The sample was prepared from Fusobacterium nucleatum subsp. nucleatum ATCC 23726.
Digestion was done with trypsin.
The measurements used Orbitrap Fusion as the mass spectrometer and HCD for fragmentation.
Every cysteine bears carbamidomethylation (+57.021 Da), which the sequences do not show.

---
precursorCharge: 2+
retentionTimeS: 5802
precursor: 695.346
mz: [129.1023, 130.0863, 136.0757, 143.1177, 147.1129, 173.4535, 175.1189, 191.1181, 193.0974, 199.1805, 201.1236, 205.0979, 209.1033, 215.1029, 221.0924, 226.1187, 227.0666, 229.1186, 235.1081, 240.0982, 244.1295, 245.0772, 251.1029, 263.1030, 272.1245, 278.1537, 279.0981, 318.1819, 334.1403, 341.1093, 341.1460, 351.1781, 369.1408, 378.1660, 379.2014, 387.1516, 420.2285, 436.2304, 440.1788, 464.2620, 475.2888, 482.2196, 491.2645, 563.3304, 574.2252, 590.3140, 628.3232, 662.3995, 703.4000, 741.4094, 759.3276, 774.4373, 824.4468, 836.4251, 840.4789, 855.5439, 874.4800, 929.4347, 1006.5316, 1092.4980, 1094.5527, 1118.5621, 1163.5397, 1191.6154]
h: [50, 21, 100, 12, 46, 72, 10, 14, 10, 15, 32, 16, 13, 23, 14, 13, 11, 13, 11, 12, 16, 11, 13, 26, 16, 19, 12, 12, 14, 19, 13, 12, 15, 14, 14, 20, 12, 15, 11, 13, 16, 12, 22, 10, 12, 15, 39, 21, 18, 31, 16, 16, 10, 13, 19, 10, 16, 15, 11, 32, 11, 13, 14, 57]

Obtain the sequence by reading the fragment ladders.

The neutral mass of the precursor (m/z 695.346, 2+) is 1388.677 Da.

In the y series, reading runs from the C-terminus and begins at water plus a proton (19.018):
y1 147.1129: +128.0951 = K
y2 278.1537: +131.0408 = M
y4 420.2285: +142.0748 = tentatively A + A
y5 491.2645: +71.0360 = A
y6 628.3232: +137.0587 = H
y7 741.4094: +113.0862 = L/I
y8 840.4789: +99.0695 = V
y10 1118.5621: +278.0832 = possibly D + Y, or M + M(+15.99) (order not shown)
MH+ exceeds the last y ion by 271.12, corresponding to possibly D + R (order not shown)

Starting from a proton (1.007), the b series reads from the N-terminus:
b 272.1245: +271.1172 = possibly D + R (order not shown)
b 387.1516: +115.0271 = D

Given the precursor mass, the b ion at 387.1516 and the y ion at 840.4789 break bonds that are 163.06 apart: Y

Sequence with mass gaps: <271.1172>DYVLHA<142.0748>MK. Leu and Ile weigh the same, so both are written L.

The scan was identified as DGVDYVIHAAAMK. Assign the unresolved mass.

Gap 271.1172 -> DGV (271.117)
Gap 142.0748 -> AA (142.074)
Total: 1388.676 Da calculated, 1388.677 Da from the precursor.

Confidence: 0.99
Labelled peaks: y1-H2O 129.1023, y1-NH3 130.0863, imm Y 136.0757, y1 147.1129, a3 244.1295, b3 272.1245, y2 278.1537, int. HAAA 351.1781, b4-H2O 369.1408, int. VDY 378.1660, b4 387.1516, y4 420.2285, y5 491.2645, y6 628.3232, y7 741.4094, y8 840.4789, y10 1118.5621